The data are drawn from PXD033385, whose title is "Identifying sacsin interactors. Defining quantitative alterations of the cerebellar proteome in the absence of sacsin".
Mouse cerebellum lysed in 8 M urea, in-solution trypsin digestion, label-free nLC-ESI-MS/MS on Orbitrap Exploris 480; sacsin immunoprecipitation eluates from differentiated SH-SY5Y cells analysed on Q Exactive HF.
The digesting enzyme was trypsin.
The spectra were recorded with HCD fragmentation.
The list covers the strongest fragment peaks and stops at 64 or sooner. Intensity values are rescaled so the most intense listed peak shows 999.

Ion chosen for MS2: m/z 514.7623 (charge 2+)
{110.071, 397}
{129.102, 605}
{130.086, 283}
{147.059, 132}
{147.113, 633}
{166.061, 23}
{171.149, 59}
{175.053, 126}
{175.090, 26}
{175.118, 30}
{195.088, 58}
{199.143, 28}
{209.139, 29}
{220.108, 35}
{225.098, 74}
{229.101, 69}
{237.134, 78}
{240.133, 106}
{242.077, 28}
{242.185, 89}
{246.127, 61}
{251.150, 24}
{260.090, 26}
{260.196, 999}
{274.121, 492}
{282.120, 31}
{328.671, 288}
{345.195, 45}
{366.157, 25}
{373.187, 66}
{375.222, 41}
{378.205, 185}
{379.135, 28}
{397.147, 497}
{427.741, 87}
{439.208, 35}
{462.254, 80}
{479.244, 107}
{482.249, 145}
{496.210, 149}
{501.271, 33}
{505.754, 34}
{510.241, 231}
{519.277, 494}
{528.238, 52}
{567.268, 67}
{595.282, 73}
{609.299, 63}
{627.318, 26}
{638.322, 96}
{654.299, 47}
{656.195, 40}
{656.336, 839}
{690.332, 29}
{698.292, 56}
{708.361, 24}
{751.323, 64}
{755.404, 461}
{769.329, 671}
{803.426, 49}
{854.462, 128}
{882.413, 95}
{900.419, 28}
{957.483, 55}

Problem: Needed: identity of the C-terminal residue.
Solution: That is lysine (K).

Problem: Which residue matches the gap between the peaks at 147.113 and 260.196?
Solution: Gap: 113.083 | Match: leucine or isoleucine (L/I) | Residue mass: 113.084

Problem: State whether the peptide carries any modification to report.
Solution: No reportable modification.

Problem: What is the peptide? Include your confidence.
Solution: ACVVHGSDLK
Chance of being right: 99%
Other contenders: nothing close

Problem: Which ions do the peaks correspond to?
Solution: 260.196 y2, 656.336 y6, 769.329 b8, 147.113 y1, 129.102 y1-H2O, 397.147 int HGSD, 519.277 y5, 274.121 b3, 755.404 y7, 110.071 imm(H), 328.671 y6^2+, 130.086 y1-NH3, 378.205 y7^2+, 147.059 a2, 175.053 b2, 479.244 y9^2+, 638.322 y6-H2O, 882.413 b9, 242.185 y2-H2O, 427.741 y8^2+, 462.254 y4, 237.134 int VH, 567.268 b6, 373.187 b4, 751.323 b8-H2O, 246.127 a3, 171.149 int VV-CO, 195.088 int HG, 957.483 y9, 654.299 b7, 345.195 a4, 375.222 y3, 439.208 int CVVH, 505.754 prec-H2O^2+, 282.120 int HGS, 209.139 int VH-CO, 242.077 int GSD-H2O, 199.143 int VV, 260.090 int GSD

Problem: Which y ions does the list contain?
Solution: y1, y2, y3, y4, y5, y6, y7, y8 and y9.